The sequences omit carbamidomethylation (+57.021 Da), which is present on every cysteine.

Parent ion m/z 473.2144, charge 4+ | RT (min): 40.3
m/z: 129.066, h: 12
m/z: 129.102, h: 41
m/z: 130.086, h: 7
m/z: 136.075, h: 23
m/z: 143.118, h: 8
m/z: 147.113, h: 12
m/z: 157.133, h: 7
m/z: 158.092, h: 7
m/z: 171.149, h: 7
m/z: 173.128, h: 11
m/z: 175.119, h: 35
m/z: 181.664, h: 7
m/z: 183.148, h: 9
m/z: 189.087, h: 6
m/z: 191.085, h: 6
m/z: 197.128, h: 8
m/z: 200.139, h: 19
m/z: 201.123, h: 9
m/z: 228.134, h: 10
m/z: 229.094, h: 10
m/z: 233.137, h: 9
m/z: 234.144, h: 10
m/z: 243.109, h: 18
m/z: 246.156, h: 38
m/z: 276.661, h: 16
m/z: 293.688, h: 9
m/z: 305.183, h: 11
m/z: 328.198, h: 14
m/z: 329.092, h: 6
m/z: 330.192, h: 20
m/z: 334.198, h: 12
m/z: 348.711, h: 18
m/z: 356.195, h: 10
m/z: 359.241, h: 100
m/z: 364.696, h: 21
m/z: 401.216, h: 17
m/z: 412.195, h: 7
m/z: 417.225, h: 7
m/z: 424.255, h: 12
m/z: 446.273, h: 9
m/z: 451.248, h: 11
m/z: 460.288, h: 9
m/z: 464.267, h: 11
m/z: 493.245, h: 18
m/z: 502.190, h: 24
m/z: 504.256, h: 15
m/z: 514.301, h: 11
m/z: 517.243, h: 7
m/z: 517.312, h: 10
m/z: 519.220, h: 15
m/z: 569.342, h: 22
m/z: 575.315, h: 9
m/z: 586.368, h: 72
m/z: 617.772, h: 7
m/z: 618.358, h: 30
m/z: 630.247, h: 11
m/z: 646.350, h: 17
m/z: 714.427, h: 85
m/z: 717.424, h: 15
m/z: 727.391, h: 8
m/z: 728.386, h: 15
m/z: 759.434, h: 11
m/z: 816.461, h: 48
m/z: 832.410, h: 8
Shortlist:
1. DRDDQPYKESYGMASK (strong, 90%)
PTMs: none; Mass error: +1.2 ppm; Explained intensity: 15%; Cleavages seen: 7 of 15; Species: Mycobacterium tuberculosis; Residues whose order the peaks leave open: D1-D4, P6-S10, G12-M13
Peak identities: 129.102 is y1-H2O; 502.190 is b4; 136.075 is Imm-Y; 493.245 is y5; 147.113 is y1; 630.247 is b5; 305.183 is y3; 234.144 is y2; 130.086 is y1-NH3; 617.772 is b10^2
Likely interfering peptide: KGLADTALR, 2+, precursor 472.78. Ions: 175.119 is y1; 359.241 is y3; 460.288 is y4; 575.315 is y5; 646.350 is y6; 759.434 is y7; 816.461 is y8

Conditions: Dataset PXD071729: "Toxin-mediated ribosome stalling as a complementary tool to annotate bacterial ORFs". The specimen is from Mycobacterium tuberculosis H37Rv. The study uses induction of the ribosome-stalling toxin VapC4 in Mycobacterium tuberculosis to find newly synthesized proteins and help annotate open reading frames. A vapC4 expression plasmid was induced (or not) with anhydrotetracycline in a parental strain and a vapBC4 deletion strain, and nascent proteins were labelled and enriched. The digestion used trypsin. MS used: Orbitrap Eclipse.